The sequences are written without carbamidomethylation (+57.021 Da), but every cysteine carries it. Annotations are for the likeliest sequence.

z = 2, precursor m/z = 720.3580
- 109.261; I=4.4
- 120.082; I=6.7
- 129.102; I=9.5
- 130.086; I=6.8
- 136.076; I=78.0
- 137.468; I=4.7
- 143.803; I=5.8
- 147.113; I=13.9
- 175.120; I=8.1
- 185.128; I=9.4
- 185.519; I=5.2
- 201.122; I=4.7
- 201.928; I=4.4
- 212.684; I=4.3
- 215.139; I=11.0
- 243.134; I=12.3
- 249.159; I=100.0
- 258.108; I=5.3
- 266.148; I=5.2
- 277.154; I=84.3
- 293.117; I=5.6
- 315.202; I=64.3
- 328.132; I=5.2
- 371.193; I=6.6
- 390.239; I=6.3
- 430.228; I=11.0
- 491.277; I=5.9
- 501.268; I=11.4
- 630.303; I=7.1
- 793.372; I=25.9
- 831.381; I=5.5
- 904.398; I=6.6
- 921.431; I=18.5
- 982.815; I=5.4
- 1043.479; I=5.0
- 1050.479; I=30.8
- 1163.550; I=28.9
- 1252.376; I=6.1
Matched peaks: 249.159 = a2, 277.154 = b2, 136.076 = imm(Y), 315.202 = y3, 1050.479 = y9, 1163.550 = y10, 793.372 = y7, 921.431 = y8, 147.113 = y1, 243.134 = int IE, 501.268 = y5, 215.139 = int IE-28, 430.228 = y4, 129.102 = y1-18, 630.303 = y6, 130.086 = y1-17, 371.193 = int IEQ, 904.398 = y8-17, 390.239 = b3, 258.108 = int EQ, 201.122 = y2-17
Sequences that fit:
  LYIEQYEADPAK | very high
PTMs: none
Formula: C66H98N14O22
Bonds covered: 9 of 11
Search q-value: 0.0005
Order not fixed by the main ion series: L1-Y2, P10-A11

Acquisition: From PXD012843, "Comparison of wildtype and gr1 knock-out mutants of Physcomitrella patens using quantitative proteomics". The specimen is from Physcomitrium patens. Sample details: material: protonema; treatment: low light; mixed genotypes: wild type background (plastid roGFP2 sensor line) and gr1 knockout. Enzyme used for proteolysis: trypsin. The peptide ions were fragmented by HCD; the mass spectrometer was Q Exactive.